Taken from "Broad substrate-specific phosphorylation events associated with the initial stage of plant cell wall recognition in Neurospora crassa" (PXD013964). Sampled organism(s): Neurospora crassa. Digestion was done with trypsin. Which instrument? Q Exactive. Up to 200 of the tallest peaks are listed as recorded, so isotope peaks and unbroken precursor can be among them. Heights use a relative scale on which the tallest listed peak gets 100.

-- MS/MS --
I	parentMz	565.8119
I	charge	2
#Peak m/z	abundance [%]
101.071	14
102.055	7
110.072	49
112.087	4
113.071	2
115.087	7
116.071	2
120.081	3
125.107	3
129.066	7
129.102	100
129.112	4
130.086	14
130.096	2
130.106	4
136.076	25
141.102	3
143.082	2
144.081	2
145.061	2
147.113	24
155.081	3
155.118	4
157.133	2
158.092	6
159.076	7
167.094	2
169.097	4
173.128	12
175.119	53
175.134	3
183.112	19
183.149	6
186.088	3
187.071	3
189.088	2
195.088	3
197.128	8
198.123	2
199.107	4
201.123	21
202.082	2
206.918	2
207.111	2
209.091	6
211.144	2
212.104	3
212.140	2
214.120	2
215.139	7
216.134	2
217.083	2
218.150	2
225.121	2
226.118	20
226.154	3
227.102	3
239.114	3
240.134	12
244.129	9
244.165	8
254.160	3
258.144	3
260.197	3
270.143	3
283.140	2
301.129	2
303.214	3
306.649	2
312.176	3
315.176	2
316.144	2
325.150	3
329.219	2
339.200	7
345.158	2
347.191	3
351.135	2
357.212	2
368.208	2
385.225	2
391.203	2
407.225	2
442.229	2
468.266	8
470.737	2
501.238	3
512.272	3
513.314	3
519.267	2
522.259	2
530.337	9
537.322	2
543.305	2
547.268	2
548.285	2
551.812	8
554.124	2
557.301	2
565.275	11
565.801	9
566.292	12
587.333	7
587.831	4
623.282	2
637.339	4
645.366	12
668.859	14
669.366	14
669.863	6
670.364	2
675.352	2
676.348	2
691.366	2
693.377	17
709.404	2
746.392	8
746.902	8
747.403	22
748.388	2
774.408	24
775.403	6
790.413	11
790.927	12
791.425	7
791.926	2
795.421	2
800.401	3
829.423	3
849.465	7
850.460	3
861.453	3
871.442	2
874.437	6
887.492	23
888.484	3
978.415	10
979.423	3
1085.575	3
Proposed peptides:
#1 DKLEDNLKR: 99%
Modified residues: none
Elemental formula: C47H83N15O17
Calculated mass: 1129.6091 Da
Intensity explained: 21%
Bond coverage: 6 of 8
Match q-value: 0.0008
Source protein: General negative regulator of transcription subunit (NCU03855, V5IKZ2)
Order not fixed by the main ion series: D1-K2, N6-L7
Labelled peaks:
* 102.06 = immonium E
* 112.09 = immonium R-17
* 129.11 = immonium R
* 158.09 = y1-17
* 175.12 = y1
* 216.13 = a2
* 226.12 = b2-18
* 227.10 = b2-17
* 244.13 = b2
* 303.21 = y2
* 329.22 = a3
* 339.20 = b3-18
* 357.21 = b3
* 513.31 = y4-17
* 530.34 = y4
* 557.30 = prec-17^2+
* 645.37 = y5
* 774.41 = y6
* 887.49 = y7